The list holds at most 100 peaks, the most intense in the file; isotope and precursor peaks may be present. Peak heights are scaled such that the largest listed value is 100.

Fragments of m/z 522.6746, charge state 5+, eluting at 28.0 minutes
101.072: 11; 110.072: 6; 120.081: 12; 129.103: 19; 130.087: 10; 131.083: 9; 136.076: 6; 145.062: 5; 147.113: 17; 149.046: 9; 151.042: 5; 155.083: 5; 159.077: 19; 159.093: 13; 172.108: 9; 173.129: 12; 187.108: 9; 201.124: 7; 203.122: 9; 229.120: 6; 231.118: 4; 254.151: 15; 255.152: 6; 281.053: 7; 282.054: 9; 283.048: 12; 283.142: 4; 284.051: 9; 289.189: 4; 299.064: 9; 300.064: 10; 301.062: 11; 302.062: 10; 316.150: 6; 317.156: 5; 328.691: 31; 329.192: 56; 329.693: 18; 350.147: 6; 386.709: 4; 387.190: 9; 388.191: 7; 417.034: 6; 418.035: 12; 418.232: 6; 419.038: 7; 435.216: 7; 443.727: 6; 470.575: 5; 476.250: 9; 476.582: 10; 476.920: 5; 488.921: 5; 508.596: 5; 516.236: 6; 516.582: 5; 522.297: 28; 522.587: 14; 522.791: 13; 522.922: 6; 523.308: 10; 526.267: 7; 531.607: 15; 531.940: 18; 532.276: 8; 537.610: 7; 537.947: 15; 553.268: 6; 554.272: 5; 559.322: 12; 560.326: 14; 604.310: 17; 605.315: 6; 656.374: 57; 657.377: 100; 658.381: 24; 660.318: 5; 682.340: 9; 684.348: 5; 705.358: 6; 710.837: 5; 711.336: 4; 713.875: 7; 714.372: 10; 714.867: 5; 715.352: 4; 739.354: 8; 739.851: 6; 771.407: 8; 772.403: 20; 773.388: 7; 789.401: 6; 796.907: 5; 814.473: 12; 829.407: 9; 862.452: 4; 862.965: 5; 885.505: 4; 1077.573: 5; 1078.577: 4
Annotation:
- y1, 147.113
- y3, 289.189
- y4, 418.232
- y5, 604.310
- y7, 789.401
- y8++, 443.727
- b9, 1077.573
- b12++, 713.875
- b12+++, 476.250
- b13+++, 508.596
- b14+++, 537.610
- b15++, 862.452
- y1-H2O, 129.103
- y1-NH3, 130.087
- y2-NH3, 201.124
- y6-H2O, 714.372
- y6-NH3, 715.352
- y8-NH3++, 435.216
- b12-NH3++, 705.358
- b14-H2O++, 796.907
- immonium Q, 101.072
- immonium H, 110.072
- immonium W, 159.093
- b12+++ isotope, 476.582
- b12+++ 2nd isotope, 476.920
- y5 isotope, 605.315
- b9 isotope, 1078.577
Sequences that fit:
#1 KEKPMLHNVPHDPSLPGQWEAAK, 99%
Molecular formula: C117H181N33O33S
Calculated monoisotopic mass: 2608.3220 Da
Mass error: +5.6 ppm
Explained intensity: 20%
Bonds covered: 10 of 22
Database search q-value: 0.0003
Protein match: Cytochrome c oxidase assembly protein COX20, mitochondrial (COX20, Q04935)
Species: Saccharomyces cerevisiae
Precursor neutral mass: 2608.337 Da
Order taken from the database: K1-V9, P10-D12, G17-Q18
Probable co-eluting peptide: ASLDPPSISR (2+, m/z 521.78): b2 159.077, b4 387.190, y5 559.322, y6 656.374, y7 771.407

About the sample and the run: Source organism: Saccharomyces cerevisiae. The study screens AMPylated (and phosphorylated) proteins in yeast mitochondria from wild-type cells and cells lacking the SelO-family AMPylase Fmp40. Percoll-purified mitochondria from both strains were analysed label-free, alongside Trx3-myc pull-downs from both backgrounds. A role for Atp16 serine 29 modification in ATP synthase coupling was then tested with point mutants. The sample: material: mitochondria; genotype: wild type; method: Orbitrap Exploris 480, DDA positive mode. Cleavage enzyme: trypsin. Note that fragmentation was by HCD.